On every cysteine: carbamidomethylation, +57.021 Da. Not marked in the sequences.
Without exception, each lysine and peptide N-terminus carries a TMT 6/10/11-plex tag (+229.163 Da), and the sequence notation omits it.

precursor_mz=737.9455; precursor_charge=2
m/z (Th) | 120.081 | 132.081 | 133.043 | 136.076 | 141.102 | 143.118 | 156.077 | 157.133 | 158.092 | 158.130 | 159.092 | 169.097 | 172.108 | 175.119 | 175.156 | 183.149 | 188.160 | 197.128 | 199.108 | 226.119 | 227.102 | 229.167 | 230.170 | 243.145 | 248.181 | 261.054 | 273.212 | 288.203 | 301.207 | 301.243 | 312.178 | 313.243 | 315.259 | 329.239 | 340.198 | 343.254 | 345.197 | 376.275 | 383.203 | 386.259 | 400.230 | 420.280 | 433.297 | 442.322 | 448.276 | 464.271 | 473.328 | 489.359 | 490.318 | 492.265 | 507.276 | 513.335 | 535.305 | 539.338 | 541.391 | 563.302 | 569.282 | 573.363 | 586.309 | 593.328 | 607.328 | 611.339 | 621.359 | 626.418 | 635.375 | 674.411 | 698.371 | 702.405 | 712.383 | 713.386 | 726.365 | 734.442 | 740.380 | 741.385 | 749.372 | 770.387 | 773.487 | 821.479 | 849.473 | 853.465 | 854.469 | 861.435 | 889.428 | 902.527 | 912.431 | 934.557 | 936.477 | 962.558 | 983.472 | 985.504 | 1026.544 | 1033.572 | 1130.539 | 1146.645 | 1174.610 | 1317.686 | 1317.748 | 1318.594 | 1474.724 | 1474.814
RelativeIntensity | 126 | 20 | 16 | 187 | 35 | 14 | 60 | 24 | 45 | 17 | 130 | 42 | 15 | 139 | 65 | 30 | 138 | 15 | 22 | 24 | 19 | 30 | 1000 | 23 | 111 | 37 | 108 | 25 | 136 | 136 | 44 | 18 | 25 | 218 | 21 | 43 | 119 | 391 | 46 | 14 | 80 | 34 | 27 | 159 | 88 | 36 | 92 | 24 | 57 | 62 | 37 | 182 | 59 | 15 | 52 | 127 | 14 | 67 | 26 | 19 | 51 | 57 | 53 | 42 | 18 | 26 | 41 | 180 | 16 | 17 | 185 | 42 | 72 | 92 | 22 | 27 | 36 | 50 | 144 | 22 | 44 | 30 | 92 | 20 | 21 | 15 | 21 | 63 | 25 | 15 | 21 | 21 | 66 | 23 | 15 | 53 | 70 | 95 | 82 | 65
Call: VLMEFIHK [secure, 99%]
Theoretical neutral mass: 1473.8783 Da; Precursor error: -1.3 ppm; Bond coverage: 7 of 7; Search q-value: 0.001; Precursor neutral mass: 1473.876 Da
Peak assignments: 230.17 (cleaved tag) | 376.28 (y1) | 329.24 (b1) | 513.34 (y2) | 702.41 (b4) | 442.32 (b2) | 849.47 (b5) | 301.24 (a1) | 120.08 (imm F) | 573.36 (b3) | 962.56 (b6) | 821.48 (a5) | 626.42 (y3) | 773.49 (y4) | 674.41 (a4) | 1146.65 (y7) | 1033.57 (y6) | 902.53 (y5) | 934.56 (a6)

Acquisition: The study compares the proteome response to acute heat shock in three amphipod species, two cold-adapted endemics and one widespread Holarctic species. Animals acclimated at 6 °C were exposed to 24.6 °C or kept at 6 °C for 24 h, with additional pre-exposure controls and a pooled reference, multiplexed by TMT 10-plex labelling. The sample: organism: Eulimnogammarus verrucosus; material: whole body; mixed conditions: heat shock (24.6 °C, 24 h), control 6 °C before and after exposition, pooled reference. Enzymatic digestion was performed using trypsin. Spectra from Q Exactive. The peak lists were processed by MaxQuant, which moves fragments of known charge to their 1+ m/z.